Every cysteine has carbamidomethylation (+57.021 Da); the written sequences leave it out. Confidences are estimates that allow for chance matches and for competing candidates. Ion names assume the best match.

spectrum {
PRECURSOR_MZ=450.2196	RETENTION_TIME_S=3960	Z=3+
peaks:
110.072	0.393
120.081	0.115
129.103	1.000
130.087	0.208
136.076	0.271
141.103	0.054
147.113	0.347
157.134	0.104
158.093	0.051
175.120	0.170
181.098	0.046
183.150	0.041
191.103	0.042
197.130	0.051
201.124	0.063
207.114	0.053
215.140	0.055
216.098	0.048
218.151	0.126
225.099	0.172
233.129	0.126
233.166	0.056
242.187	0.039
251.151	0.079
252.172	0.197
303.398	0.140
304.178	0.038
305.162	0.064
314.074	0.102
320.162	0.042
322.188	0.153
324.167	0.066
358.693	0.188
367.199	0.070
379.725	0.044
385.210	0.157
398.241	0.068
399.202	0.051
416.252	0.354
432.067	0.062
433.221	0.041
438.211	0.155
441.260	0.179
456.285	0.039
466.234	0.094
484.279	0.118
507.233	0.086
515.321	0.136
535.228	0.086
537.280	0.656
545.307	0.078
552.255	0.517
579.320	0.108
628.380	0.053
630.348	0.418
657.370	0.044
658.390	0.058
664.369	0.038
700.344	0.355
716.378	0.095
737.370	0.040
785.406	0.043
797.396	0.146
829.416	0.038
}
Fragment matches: 110.072 [Imm-H], 120.081 [Imm-F], 136.076 [Imm-Y], 158.093 [y1-NH3], 175.120 [y1], 225.099 [b2], 304.178 [y2-H2O], 305.162 [y2-NH3], 322.188 [y2], 324.167 [b3], 399.202 [y6++], 433.221 [y3-NH3], 438.211 [b4], 535.228 [b5-NH3], 537.280 [y4], 552.255 [b5], 700.344 [y5], 797.396 [y6]
Sequences that fit:
1. HSVNNPYSQFR (confidence 99%)
Mods: none | Precursor mass error: +3.7 ppm | Intensity explained: 38% | Bonds covered: 8 of 10

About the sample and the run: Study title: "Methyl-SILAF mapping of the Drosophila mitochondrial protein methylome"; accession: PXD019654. Derived from Drosophila melanogaster. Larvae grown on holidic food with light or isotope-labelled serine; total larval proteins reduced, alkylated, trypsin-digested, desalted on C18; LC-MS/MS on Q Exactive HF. Digestion enzyme: trypsin. The data were collected using HCD fragmentation.